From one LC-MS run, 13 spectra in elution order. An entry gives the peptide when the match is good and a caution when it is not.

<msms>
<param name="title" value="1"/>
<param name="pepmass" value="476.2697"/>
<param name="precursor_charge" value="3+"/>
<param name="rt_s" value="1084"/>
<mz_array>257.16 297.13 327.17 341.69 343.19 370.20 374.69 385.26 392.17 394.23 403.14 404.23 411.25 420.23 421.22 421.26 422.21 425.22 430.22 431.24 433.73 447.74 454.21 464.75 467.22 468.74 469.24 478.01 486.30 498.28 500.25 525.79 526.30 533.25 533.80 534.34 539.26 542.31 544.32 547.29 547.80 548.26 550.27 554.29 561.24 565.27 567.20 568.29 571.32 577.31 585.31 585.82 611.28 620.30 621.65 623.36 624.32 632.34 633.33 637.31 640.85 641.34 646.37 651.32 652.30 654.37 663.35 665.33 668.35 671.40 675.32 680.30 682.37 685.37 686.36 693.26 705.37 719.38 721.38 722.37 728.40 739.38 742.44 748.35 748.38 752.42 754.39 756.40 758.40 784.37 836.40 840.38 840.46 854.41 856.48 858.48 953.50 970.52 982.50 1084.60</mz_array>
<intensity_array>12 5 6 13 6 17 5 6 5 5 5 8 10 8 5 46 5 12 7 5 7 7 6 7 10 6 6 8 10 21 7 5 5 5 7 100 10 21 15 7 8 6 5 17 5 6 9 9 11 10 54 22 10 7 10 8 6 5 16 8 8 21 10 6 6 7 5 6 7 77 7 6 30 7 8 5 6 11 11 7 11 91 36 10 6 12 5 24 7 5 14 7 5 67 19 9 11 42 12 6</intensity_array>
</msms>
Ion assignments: no assignments
Sequence: unassigned

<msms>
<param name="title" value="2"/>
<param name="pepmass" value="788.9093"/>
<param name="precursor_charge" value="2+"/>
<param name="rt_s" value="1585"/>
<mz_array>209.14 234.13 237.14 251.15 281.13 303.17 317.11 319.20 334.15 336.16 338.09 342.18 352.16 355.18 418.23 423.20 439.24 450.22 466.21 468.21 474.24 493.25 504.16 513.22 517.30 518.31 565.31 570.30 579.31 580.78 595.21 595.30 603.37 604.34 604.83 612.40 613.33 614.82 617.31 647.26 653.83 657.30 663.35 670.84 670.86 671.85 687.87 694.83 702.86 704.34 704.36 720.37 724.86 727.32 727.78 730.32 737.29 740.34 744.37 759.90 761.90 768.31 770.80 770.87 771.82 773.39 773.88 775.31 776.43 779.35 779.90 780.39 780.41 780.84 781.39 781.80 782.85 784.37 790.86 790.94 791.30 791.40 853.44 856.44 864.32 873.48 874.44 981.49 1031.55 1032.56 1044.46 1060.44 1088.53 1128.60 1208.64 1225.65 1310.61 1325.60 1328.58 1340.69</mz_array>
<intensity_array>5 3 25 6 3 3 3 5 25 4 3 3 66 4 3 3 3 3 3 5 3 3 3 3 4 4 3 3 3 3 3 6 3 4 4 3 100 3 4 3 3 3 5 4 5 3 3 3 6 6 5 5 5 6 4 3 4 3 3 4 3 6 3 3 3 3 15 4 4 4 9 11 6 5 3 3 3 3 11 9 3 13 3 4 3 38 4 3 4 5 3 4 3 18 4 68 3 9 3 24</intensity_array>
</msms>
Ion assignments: 776.43 y7; 873.48 y8; 1031.55 y10; 1128.60 y11; 1225.65 y12; 613.33 y12²⁺; 1340.69 y13; 670.84 y13²⁺; 720.37 y14²⁺; 237.14 b2; 352.16 b3; 704.34 b7; 856.44 y8-NH3; 1208.64 y12-NH3; 604.34 y12-H2O²⁺; 334.15 b3-H2O; 209.14 a2; 779.90 prec-H2O²⁺; 780.39 prec-NH3²⁺
Sequence: HVDPPGTPLS(+27.99)TTQAK
Estimated probability: 0.30
Competing matches: HVDPPGTPLSTT(+27.99)QAK (prob. 0.30); HVDPPGTPLST(+27.99)TQAK (prob. 0.25)

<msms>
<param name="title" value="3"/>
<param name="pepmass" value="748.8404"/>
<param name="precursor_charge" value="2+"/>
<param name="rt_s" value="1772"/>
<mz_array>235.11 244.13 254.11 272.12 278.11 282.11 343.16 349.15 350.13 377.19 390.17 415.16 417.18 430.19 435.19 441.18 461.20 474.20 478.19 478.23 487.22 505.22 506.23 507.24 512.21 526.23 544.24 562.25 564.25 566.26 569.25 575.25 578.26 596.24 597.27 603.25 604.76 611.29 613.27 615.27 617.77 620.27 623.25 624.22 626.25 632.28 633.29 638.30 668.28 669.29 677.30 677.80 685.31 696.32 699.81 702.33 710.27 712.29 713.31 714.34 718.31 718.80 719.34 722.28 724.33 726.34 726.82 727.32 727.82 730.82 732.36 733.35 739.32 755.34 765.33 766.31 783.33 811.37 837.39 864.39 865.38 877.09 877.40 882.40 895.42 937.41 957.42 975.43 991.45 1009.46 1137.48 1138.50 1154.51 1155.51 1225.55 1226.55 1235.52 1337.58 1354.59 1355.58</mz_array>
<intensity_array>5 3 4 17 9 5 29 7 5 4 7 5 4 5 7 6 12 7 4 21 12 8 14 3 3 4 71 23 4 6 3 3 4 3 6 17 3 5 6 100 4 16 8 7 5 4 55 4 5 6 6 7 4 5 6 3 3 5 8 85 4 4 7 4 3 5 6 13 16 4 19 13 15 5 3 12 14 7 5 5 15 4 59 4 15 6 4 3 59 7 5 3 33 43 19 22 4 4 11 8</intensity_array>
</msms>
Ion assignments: no assignments
Sequence: no confident match

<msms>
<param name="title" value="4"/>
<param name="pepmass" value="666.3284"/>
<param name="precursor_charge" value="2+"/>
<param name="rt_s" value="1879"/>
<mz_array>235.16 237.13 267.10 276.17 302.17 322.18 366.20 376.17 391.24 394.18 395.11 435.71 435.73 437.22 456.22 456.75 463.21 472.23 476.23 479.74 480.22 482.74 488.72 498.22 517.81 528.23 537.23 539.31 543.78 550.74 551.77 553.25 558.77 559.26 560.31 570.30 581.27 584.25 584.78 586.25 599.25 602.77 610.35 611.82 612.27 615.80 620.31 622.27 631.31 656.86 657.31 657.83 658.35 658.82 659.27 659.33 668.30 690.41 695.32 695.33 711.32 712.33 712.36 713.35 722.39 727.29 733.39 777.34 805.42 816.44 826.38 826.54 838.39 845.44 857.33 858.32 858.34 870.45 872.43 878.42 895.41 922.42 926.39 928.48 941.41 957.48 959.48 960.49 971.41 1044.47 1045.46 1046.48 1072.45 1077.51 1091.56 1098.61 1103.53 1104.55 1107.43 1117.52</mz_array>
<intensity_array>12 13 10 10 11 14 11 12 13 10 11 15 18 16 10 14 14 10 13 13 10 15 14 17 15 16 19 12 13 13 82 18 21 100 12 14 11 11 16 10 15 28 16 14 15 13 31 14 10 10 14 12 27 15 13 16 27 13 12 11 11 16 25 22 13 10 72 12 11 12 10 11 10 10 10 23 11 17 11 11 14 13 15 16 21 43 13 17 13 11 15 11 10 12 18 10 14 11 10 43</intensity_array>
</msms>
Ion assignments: 391.24 y3; 620.31 y5; 733.39 y6; 870.45 y7; 435.73 y7²⁺; 957.48 y8; 1117.52 y9; 559.26 y9²⁺; 615.80 y10²⁺; 599.25 b5; 712.33 b6; 826.38 b7; 941.41 b8; 1072.45 b9; 550.74 y9-NH3²⁺; 528.23 b9-NH3²⁺; 657.31 prec-H2O²⁺; 480.22 int. HINN(+0.98)
Sequence: TIC(+57.02)SHINN(+0.98)MIK
Estimated probability: 0.95
Modifications: carbamidomethylation on C3 and deamidation on N8
Elemental formula: C55H94N16O18S2
Calculated mass: 1330.6373 Da
Precursor error: +3.7 ppm

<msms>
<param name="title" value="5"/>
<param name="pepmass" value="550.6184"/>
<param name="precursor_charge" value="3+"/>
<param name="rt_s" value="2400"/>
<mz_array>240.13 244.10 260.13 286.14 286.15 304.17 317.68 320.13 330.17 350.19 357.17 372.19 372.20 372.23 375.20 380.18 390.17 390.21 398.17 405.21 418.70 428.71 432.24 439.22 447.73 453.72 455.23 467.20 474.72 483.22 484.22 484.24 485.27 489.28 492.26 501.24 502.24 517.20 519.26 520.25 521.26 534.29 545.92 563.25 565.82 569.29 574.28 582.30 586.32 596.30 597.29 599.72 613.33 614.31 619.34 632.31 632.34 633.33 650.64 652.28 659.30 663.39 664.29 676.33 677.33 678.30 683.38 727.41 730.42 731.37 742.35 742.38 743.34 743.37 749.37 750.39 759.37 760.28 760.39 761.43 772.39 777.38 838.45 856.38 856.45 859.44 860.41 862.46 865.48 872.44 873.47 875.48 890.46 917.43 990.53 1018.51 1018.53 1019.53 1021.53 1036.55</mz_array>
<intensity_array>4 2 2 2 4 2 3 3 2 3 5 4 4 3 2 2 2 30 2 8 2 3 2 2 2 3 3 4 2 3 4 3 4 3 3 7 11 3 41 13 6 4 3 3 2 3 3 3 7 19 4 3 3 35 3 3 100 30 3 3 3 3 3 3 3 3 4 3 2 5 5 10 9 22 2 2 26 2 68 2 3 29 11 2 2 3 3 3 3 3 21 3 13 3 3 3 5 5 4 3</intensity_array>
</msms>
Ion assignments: no assignments
Sequence: unassigned

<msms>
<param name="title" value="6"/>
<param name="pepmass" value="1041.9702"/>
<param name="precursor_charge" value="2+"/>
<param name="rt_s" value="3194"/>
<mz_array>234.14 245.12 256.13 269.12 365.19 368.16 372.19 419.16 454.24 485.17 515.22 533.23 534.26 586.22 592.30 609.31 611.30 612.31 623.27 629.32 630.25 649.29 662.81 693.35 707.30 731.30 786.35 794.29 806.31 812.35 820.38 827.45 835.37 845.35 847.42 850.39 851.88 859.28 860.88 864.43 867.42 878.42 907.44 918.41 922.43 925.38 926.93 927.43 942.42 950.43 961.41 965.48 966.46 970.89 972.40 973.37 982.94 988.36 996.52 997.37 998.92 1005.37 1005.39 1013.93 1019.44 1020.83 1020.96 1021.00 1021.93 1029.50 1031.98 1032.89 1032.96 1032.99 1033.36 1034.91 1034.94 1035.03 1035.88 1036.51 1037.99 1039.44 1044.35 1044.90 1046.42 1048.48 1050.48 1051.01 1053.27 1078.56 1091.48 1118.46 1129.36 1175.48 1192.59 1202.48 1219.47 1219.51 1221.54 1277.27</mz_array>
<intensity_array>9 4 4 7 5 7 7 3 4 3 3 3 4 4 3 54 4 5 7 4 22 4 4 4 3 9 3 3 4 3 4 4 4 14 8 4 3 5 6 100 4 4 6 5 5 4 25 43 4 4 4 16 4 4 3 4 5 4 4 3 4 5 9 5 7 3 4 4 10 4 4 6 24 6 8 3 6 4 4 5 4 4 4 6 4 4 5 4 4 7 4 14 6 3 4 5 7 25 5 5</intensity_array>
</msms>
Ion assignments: no assignments
Sequence: no confident match

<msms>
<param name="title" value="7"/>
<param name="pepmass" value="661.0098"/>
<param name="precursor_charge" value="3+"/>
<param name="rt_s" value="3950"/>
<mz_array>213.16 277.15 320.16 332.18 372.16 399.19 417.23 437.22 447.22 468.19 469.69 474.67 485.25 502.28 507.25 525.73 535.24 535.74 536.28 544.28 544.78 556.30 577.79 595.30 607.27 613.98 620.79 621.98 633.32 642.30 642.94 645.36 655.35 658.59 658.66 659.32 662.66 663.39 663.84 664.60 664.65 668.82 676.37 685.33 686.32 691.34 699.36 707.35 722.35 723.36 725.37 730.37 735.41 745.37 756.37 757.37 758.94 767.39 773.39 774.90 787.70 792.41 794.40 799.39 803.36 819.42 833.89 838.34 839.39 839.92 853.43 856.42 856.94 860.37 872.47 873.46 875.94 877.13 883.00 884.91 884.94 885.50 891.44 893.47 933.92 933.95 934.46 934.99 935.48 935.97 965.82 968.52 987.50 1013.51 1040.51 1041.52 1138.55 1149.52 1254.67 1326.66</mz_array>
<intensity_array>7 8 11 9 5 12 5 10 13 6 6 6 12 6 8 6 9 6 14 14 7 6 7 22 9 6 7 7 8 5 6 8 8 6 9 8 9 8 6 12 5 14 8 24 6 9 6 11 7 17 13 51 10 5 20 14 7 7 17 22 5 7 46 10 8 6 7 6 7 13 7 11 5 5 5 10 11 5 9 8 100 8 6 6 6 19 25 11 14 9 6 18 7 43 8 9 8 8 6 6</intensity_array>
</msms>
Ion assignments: no assignments
Sequence: unknown

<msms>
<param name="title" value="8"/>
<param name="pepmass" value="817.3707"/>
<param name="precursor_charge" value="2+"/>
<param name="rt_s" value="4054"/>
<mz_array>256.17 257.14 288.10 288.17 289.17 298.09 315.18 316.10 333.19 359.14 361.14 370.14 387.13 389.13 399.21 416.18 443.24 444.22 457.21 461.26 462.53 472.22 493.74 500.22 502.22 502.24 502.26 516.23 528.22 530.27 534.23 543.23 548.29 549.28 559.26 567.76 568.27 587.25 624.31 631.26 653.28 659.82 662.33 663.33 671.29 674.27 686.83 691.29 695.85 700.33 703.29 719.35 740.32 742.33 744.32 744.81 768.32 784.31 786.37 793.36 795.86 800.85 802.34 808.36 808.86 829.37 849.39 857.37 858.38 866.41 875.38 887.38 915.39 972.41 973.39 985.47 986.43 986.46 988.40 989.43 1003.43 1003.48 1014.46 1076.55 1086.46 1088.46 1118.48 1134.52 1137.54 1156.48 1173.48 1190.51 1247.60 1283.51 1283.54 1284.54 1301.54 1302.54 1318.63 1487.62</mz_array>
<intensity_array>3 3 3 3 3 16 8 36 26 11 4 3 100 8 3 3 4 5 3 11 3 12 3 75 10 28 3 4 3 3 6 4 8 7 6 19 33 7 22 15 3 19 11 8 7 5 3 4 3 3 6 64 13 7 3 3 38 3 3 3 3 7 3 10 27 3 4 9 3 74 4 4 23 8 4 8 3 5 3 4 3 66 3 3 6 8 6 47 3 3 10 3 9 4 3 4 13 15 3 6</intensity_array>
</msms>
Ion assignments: 333.19 y2; 461.26 y3; 548.29 y4; 662.33 y5; 719.35 y6; 866.41 y7; 1003.48 y8; 502.24 y8²⁺; 1134.52 y9; 567.76 y9²⁺; 1247.60 y10; 624.31 y10²⁺; 1318.63 y11; 659.82 y11²⁺; 316.10 b3; 387.13 b4; 500.22 b5; 631.26 b6; 768.32 b7; 915.39 b8; 972.41 b9; 1086.46 b10; 1173.48 b11; 587.25 b11²⁺; 1301.54 b12; 1487.62 b13; 744.32 b13²⁺; 315.18 y2-H2O; 443.24 y3-H2O; 444.22 y3-NH3; 530.27 y4-H2O; 849.39 y7-NH3; 985.47 y8-H2O; 986.46 y8-NH3; 493.74 y8-NH3²⁺; 686.83 y12-NH3²⁺; 298.09 b3-H2O; 1283.54 b12-H2O; 288.10 a3; 359.14 a4; 472.22 a5; 740.32 a7; 808.36 prec-H2O²⁺; 808.86 prec-NH3²⁺; 256.17 int. AAI; 416.18 int. MHF; 1284.54 b12-H2O+i; 1302.54 b12+i
Sequence: C(+39.99)TAAIMHFGNSQWK
Estimated probability: 0.70

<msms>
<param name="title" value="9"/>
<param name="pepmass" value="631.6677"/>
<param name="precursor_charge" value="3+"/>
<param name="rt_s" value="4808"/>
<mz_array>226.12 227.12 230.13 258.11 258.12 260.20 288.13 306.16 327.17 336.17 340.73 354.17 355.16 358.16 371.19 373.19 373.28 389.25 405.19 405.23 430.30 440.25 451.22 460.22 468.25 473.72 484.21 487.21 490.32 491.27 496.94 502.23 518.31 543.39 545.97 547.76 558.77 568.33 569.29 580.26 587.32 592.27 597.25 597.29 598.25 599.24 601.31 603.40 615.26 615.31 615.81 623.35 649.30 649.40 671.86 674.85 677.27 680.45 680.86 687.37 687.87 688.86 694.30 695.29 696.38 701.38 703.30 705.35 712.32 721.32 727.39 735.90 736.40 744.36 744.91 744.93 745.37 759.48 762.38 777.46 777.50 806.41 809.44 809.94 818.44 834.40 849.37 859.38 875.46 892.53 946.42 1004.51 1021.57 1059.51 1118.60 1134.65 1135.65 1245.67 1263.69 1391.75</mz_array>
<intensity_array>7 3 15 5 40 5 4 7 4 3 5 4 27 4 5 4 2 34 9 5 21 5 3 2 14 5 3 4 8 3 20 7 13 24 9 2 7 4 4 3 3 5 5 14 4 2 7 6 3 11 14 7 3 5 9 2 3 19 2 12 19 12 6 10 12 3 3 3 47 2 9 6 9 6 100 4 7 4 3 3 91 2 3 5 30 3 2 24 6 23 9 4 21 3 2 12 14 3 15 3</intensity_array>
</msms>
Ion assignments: no assignments
Sequence: unassigned

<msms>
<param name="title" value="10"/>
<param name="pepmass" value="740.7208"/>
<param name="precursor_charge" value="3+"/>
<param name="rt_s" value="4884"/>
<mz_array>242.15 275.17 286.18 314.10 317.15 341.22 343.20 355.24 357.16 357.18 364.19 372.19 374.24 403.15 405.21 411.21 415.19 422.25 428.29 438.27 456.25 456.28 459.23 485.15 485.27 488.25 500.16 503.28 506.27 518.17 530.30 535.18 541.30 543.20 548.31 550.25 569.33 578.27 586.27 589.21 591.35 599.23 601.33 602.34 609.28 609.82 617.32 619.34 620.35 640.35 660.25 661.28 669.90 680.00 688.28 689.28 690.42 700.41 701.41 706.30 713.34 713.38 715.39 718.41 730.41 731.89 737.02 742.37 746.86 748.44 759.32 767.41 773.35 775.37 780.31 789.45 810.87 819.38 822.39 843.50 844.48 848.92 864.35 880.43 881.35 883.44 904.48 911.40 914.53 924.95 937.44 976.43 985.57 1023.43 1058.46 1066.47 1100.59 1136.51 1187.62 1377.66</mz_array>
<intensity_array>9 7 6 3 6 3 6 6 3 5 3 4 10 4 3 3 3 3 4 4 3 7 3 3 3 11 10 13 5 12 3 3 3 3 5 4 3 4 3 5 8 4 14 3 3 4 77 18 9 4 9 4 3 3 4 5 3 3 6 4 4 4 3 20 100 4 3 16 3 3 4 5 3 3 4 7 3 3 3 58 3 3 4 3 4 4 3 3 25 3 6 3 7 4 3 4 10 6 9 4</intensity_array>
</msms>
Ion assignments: no assignments
Sequence: unassigned

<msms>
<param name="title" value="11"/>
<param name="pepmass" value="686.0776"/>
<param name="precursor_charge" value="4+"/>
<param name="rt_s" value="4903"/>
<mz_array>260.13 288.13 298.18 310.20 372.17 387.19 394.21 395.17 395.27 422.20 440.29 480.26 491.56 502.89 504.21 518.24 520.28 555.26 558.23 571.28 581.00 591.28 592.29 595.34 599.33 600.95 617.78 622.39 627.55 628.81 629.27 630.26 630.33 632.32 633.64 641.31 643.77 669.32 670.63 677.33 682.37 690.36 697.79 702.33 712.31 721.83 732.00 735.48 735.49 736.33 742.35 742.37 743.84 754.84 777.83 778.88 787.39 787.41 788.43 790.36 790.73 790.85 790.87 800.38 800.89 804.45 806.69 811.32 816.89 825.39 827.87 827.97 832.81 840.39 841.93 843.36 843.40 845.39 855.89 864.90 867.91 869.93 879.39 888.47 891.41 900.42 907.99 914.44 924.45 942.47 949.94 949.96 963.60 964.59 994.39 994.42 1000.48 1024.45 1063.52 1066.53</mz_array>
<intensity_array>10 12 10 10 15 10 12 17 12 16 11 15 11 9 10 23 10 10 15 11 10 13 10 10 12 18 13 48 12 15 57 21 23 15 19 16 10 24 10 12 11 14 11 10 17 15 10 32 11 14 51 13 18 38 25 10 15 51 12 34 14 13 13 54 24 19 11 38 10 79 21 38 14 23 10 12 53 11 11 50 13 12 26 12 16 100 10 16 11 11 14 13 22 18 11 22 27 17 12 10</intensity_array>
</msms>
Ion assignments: no assignments
Sequence: not identified

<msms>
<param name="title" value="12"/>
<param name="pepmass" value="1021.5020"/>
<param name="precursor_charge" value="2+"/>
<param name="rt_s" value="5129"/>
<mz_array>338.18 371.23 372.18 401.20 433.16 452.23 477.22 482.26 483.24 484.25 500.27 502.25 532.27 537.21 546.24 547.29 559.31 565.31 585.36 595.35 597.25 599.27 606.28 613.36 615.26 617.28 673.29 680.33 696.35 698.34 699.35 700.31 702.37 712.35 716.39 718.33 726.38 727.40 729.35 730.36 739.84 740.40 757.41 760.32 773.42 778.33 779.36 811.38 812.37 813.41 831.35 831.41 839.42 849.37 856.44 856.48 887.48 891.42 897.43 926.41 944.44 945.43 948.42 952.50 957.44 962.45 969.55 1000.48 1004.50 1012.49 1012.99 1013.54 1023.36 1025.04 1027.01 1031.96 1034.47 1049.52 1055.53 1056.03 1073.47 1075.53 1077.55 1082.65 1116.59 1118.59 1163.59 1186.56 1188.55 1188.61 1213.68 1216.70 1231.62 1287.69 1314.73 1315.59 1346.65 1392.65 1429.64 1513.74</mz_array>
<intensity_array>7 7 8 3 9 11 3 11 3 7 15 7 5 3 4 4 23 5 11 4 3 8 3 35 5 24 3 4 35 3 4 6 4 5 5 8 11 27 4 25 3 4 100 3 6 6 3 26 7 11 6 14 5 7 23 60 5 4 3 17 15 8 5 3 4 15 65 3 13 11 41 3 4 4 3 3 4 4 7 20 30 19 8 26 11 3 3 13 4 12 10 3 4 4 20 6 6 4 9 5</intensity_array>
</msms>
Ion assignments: no assignments
Sequence: unknown

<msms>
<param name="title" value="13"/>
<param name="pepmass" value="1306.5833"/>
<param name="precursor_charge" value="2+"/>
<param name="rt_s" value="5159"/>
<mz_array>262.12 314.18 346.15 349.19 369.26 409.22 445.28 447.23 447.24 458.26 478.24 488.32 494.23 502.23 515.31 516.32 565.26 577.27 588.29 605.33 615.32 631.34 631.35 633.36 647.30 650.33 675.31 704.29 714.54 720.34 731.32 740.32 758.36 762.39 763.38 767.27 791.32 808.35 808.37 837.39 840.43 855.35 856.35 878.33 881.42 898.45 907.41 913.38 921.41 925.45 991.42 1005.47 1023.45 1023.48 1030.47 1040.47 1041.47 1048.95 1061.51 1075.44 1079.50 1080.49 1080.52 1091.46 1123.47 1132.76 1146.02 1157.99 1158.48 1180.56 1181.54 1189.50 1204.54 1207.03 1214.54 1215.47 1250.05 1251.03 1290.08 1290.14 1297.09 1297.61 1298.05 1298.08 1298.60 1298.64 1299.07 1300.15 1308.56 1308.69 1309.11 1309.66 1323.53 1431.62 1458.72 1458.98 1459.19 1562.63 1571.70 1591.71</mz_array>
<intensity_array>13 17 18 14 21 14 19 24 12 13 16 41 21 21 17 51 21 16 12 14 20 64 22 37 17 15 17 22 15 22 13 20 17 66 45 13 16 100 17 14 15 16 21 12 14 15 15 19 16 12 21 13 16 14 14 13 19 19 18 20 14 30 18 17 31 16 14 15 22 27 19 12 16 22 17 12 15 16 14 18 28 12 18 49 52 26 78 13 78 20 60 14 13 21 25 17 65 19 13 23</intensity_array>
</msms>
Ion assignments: 349.19 y3; 478.24 y4; 808.35 y7; 1079.50 y10; 1180.56 y11; 1571.70 y14; 369.26 b4; 516.32 b5; 631.34 b6; 762.39 b7; 925.45 b8; 1040.47 b9; 1431.62 b12; 675.31 y6-H2O; 791.32 y7-NH3; 1005.47 y9-NH3; 1061.51 y10-H2O; 488.32 a5; 1297.09 prec-H2O²⁺; 447.23 int. LAFD; 1041.47 b9+i; 1080.49 y10+i
Sequence: LALAFDMYDYNNTGTIDTNEMAK selected as M+1
Estimated probability: 0.45
Competing matches: LALAFDMYDYNN(+0.98)TGTIDTNEMAK (prob. 0.15); LALAFDMYDYN(+0.98)NTGTIDTNEMAK (prob. 0.10)

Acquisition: The sample was obtained from Adineta vaga. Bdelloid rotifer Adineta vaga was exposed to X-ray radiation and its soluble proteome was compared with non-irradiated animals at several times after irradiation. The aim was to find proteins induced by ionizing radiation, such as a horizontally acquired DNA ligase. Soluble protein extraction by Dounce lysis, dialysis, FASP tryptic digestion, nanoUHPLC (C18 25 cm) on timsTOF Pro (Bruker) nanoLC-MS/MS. Proteolysis was carried out with trypsin. Instrument of acquisition: timsTOF Pro.